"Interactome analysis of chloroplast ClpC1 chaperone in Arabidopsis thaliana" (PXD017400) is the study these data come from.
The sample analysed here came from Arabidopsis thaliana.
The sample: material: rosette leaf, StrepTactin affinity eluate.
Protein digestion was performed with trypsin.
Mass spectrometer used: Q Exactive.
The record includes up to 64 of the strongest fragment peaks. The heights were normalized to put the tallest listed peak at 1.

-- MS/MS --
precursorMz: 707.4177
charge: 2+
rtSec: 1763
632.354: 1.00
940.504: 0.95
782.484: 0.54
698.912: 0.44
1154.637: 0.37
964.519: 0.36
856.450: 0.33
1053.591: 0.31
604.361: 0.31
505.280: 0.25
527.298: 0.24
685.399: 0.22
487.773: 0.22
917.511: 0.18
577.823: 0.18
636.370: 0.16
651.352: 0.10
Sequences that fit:
  NRFTLPPNLTLK - 0.90
PTMs: none; Share of listed intensity explained: 66%; Backbone bonds with an ion: 4 of 11; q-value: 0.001; Measured neutral mass: 1412.821 Da; Residues the ladder does not order: N1-L5, P6-N8, L11-K12
Fragment matches:
mz,ion
782.48,y7+
632.35,b5+
940.50,b8+
1053.59,b9+
527.30,b9++
1154.64,b10+
577.82,b10++
604.36,a5+
636.37,int PPNLTL